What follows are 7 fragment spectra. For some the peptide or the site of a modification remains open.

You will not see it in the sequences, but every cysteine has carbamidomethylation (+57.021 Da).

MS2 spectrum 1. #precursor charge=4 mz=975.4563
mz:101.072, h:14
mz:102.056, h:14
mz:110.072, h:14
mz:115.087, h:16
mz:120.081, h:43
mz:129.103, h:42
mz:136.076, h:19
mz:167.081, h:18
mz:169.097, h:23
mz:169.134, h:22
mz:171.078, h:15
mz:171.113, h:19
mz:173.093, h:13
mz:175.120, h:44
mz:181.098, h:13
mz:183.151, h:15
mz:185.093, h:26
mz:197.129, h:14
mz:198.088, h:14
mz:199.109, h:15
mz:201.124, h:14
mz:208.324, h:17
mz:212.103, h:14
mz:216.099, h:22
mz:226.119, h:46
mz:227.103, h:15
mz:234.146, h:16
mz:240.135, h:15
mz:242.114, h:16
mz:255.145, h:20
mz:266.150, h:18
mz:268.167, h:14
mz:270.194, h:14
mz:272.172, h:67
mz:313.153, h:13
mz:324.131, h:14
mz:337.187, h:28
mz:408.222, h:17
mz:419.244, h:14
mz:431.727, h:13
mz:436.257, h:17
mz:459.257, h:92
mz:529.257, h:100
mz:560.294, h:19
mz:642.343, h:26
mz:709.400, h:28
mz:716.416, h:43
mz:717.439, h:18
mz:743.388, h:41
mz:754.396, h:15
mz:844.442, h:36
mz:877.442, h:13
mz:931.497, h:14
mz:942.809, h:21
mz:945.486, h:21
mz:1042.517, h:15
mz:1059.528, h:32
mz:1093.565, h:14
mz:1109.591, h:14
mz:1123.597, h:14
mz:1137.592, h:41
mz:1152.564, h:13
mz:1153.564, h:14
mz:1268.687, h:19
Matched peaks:
102.056 E immonium
175.120 y1
255.145 y2-NH3
270.194 b2
272.172 y2
529.257 y4
560.294 b11-H2O++
642.343 y5
709.400 b7
743.388 y6
844.442 y7
945.486 y8
1042.517 y9-NH3
1059.528 y9
1137.592 b11
ID: RLPPSASPETTPPS(+79.97)PSPEKEDTDETINTTTLPCPR
Assignment confidence: doubtful
Runners-up: RLPPSASPETTPPSPS(+79.97)PEKEDTDETINTTTLPCPR [doubtful]; RLPPSASPETT(+79.97)PPSPSPEKEDTDETINTTTLPCPR [doubtful]
Positional isomers that this scan does not fully resolve.

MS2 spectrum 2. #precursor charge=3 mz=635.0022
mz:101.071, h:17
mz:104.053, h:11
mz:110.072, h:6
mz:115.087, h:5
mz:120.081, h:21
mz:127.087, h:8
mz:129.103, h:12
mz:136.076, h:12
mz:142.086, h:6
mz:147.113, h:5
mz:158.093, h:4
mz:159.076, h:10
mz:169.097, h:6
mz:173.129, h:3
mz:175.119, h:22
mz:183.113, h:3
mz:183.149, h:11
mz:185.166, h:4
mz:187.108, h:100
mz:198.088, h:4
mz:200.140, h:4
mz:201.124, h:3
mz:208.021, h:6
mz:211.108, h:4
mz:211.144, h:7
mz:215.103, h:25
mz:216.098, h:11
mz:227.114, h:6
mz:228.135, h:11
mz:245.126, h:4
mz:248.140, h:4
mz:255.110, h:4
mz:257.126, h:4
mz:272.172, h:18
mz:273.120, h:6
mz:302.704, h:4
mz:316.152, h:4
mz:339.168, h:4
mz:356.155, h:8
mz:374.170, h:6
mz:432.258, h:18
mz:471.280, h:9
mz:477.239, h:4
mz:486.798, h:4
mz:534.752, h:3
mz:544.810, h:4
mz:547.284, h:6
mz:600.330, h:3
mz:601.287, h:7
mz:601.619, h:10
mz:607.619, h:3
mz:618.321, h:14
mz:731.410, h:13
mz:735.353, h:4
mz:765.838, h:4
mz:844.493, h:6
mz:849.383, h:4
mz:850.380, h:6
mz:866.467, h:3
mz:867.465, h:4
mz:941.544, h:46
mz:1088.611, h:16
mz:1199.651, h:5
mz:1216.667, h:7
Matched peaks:
101.071 Q immonium
120.081 F immonium
158.093 y1-NH3
159.076 internal TG
173.129 internal VT-CO
175.119 y1
183.113 internal VT-H2O
183.149 internal PI-CO
187.108 a2
198.088 internal SQ-H2O
200.140 internal QV-CO
201.124 internal VT
211.144 internal PI
215.103 b2
216.098 internal SQ
228.135 internal QV
255.110 internal GSQ-H2O
273.120 internal GSQ
316.152 b3
374.170 internal TGSQ
432.258 y3
471.280 y8++
544.810 y9++
547.284 y4
600.330 y10-NH3++
618.321 y5
731.410 y6
844.493 y7
941.544 y8
1088.611 y9
1199.651 y10-NH3
1216.667 y10
ID: DVTGSQVQFPIIADKER
Assignment confidence: confident
Runners-up: none
Chemical formula: C83H135N23O28; Bond coverage: 11 of 16; Organism: Neurospora crassa

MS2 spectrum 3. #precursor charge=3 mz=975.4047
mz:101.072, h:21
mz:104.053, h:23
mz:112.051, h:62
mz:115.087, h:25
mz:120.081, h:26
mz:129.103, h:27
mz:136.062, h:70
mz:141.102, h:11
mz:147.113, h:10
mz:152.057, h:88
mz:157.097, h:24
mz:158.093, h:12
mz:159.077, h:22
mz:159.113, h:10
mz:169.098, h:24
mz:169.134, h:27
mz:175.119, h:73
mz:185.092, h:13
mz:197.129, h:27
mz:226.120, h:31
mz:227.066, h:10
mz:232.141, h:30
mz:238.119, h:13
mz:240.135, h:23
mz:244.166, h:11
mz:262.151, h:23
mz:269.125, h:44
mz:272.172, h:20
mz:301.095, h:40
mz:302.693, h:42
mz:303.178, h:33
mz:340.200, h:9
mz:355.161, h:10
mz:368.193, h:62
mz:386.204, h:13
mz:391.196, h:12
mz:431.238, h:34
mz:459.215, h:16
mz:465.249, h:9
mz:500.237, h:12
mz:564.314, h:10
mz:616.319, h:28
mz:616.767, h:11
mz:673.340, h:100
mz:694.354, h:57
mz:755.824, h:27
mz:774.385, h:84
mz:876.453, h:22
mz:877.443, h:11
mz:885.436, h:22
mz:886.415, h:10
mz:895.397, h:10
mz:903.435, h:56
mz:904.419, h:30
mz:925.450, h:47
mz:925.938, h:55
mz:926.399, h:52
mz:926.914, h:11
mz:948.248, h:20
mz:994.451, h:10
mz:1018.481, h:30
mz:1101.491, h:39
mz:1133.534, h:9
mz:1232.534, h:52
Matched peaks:
101.072 Q immonium
104.053 M immonium
129.103 a2
157.097 b2
158.093 y1-NH3
175.119 y1
303.178 y2
368.193 b5-H2O
386.204 b5
431.238 y3
465.249 b6-H2O
500.237 internal PVTSD
564.314 b7-H2O
616.319 y5
616.767 y11-H3PO4++
673.340 y6
774.385 y7
885.436 b10
886.415 y8-NH3
903.435 y8
1101.491 y10-H3PO4
1232.534 y11-H3PO4
ID: VGAGTPVTSDAVSDAS(+79.97)VMT(+79.97)DETGGQQQR
Assignment confidence: tentative
Runners-up: VGAGTPVTSDAVS(+79.97)DASVMT(+79.97)DETGGQQQR [tentative]
Positional isomers that this scan does not fully resolve.
Organism: Neurospora crassa

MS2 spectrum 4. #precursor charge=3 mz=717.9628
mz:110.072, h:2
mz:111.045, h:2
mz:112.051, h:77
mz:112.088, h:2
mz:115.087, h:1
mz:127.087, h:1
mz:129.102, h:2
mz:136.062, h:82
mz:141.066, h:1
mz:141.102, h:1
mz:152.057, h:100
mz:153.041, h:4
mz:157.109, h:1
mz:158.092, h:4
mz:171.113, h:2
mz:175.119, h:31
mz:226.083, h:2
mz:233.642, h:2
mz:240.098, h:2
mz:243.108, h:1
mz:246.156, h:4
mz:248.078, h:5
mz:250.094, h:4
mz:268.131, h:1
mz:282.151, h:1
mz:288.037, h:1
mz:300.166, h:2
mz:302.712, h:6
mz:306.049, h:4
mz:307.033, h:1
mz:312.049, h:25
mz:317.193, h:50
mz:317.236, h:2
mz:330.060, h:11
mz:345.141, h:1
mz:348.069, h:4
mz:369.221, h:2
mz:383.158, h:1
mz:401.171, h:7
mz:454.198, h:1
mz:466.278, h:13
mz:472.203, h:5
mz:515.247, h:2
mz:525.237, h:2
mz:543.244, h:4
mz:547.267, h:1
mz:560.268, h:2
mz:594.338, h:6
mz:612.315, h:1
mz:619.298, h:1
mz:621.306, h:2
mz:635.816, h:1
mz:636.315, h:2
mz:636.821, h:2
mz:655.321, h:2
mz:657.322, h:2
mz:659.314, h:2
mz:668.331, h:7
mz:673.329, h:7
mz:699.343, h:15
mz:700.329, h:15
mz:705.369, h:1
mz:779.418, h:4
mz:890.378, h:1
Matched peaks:
110.072 H immonium
112.088 R-NH3 immonium
157.109 y1-H2O
158.092 y1-NH3
175.119 y1
233.642 y4++
369.221 y3
466.278 y4
594.338 y6
619.298 y13++
705.369 y7-NH3
779.418 y8
ID: DPS(+79.97)AHPDDSENGAGQGAPPPR
Assignment confidence: tentative
Runners-up: DPSAHPDDS(+79.97)ENGAGQGAPPPR [tentative]
Positional isomers that this scan does not fully resolve.
Organism: Neurospora crassa

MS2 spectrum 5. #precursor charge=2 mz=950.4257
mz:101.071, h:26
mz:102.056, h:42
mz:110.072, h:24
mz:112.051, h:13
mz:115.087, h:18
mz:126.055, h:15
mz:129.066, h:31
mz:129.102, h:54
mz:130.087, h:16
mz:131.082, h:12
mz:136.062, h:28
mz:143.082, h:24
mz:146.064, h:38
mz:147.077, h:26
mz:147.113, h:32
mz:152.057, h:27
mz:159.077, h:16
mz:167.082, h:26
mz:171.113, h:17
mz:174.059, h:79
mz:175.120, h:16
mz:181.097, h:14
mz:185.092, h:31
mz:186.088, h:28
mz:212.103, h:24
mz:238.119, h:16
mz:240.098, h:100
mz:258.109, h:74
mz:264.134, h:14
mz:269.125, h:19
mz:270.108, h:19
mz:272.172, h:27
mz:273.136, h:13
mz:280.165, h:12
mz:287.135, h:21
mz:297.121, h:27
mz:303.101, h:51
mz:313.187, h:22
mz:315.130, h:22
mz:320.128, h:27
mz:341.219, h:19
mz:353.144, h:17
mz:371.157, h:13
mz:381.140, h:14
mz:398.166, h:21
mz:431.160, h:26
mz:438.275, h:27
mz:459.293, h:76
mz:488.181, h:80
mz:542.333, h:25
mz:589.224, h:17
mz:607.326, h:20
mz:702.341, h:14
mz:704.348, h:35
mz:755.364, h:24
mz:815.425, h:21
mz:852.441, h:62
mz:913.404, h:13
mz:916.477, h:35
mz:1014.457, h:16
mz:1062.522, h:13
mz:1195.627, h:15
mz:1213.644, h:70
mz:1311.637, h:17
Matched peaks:
101.071 Q immonium
102.056 E immonium
129.102 y1-H2O
130.087 y1-NH3
146.064 a1
147.113 y1
174.059 b1
269.125 internal QGT-H2O
287.135 internal QGT
297.121 internal EQG-H2O
303.101 b2
313.187 internal PSK
315.130 internal EQG
431.160 b3
459.293 y4
488.181 b4
542.333 y5-H3PO4
589.224 b5
607.326 y12-H3PO4++
815.425 y8-H3PO4
913.404 y8
916.477 y9-H3PO4
1014.457 y9
1213.644 y12-H3PO4
ID: (+42.01)-MEQGTPSITGSET(+79.97)PSKK
Assignment confidence: confident
Runners-up: none
Chemical formula: C75H127N20O33PS; Bond coverage: 9 of 16; Organism: Neurospora crassa

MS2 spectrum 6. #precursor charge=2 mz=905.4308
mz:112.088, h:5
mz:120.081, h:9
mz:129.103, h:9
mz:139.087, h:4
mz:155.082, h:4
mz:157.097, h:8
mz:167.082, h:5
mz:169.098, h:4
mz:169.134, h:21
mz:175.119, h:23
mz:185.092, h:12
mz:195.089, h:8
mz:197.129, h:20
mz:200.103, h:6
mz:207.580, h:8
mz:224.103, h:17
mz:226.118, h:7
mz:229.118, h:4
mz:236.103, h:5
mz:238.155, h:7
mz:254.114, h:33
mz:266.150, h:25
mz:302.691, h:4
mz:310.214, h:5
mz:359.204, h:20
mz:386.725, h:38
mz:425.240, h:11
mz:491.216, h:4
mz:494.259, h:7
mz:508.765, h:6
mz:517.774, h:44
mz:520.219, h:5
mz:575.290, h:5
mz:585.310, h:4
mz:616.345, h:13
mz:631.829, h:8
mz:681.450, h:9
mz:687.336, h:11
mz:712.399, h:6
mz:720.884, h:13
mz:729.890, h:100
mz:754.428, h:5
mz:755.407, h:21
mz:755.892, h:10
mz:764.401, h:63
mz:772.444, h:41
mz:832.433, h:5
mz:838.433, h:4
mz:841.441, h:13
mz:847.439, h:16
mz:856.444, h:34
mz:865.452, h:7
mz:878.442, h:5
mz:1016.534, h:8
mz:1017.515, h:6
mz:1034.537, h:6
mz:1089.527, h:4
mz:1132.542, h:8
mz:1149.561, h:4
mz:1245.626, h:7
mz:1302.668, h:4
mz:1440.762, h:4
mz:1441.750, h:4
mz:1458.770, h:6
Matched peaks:
112.088 R-NH3 immonium
120.081 F immonium
157.097 a2
167.082 b2-H2O
169.134 internal PV-CO
175.119 y1
185.092 b2
197.129 internal PV
229.118 internal ID
254.114 b3-H3PO4
310.214 internal PVI
359.204 y3
425.240 internal PVID
491.216 internal IDFD
508.765 y9-H2O++
517.774 y9++
575.290 y10++
585.310 y5-NH3
631.829 y11++
687.336 internal PVIDFD
720.884 y13-H2O++
729.890 y13++
754.428 y7-H2O
764.401 y14-H3PO4++
772.444 y7
856.444 prec-H3PO4++
1016.534 y9-H2O
1017.515 y9-NH3
1034.537 y9
1132.542 y10-NH3
1149.561 y10
1245.626 y11-NH3
1440.762 y13-H2O
1441.750 y13-NH3
1458.770 y13
ID: SPS(+79.97)PVIDFDGLSRPSR
Assignment confidence: confident
Runners-up: none
Chemical formula: C75H121N22O28P; Bond coverage: 8 of 15; Organism: Neurospora crassa

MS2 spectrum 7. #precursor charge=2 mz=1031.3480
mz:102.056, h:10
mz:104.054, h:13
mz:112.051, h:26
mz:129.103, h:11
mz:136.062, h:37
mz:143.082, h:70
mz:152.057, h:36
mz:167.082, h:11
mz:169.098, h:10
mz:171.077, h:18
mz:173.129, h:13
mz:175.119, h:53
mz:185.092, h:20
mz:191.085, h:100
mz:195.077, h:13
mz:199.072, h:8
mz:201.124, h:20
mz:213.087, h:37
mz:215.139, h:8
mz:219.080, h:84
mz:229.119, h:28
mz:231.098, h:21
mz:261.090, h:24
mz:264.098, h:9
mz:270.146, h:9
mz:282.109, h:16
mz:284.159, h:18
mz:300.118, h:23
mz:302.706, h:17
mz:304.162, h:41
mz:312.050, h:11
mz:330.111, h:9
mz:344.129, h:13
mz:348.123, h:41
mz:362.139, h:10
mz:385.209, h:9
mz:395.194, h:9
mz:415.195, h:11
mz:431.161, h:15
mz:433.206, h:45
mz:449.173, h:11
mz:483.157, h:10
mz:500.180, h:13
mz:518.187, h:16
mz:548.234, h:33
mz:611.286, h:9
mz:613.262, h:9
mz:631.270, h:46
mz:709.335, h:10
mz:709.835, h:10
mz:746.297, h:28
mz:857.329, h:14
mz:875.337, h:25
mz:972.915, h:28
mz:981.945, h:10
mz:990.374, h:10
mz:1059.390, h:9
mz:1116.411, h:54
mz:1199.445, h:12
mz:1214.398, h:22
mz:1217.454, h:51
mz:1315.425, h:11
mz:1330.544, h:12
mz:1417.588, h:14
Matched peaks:
102.056 E immonium
104.054 M immonium
173.129 internal SL-CO
175.119 y1
191.085 a2
201.124 internal SL
213.087 internal ET-H2O
215.139 internal LT
219.080 b2
231.098 internal ET
261.090 internal ME
304.162 y2
330.111 b3-H2O
344.129 internal MET-H2O
348.123 b3
362.139 internal MET
415.195 y3-H2O
431.161 b4-H2O
433.206 y3
449.173 b4
518.187 b5-H2O
548.234 y4
631.270 b6-H2O
746.297 y6-H3PO4
875.337 y7-H3PO4
990.374 y8-H3PO4
1214.398 y10-H3PO4
ID: SMETSLTGS(+79.97)DEDT(+79.97)DEER
Assignment confidence: leaning
Runners-up: SMETSLT(+79.97)GSDEDT(+79.97)DEER [doubtful]
Positional isomers that this scan does not fully resolve.
Organism: Neurospora crassa

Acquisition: The sample was sourced from Neurospora crassa. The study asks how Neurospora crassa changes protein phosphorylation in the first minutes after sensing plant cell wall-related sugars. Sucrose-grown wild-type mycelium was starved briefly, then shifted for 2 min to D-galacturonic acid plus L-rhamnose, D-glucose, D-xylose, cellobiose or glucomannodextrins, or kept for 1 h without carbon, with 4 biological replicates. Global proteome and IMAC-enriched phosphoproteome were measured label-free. Protein cleavage by trypsin. Instrument | Q Exactive.